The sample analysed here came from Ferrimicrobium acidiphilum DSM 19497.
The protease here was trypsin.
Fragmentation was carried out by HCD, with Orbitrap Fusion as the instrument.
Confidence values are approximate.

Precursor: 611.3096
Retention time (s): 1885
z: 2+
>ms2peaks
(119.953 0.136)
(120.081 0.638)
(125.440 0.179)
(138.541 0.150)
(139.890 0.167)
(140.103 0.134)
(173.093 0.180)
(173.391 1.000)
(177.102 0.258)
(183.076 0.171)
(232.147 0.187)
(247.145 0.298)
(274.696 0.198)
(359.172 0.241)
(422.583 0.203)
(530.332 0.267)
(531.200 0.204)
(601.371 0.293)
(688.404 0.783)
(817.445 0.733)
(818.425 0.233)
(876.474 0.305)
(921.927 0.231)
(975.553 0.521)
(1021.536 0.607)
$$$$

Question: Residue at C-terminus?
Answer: Residue: arginine (R).

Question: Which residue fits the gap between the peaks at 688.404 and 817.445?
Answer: Delta = 129.041; match: glutamate (E) (residue mass 129.043).

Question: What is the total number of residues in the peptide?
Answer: A total of 11 residues.

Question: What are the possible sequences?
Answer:
  EAGFESAIIQ[Deamidated]R (95%)

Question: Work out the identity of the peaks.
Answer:
688.404 → y6
817.445 → y7
120.081 → imm. F
1021.536 → y9
601.371 → y5
530.332 → y4
173.093 → a2
183.076 → b2-H2O

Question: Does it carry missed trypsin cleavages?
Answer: It has none.

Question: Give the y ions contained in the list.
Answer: y4, y5, y6, y7 and y9.

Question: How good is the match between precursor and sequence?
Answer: Using the theoretical m/z of 611.3091, one obtains an error of +0.8 ppm.

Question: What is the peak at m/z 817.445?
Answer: The ion observed at m/z 817.445 is y7. It represents the last 7 residues (ESAIIQR), charge 1+.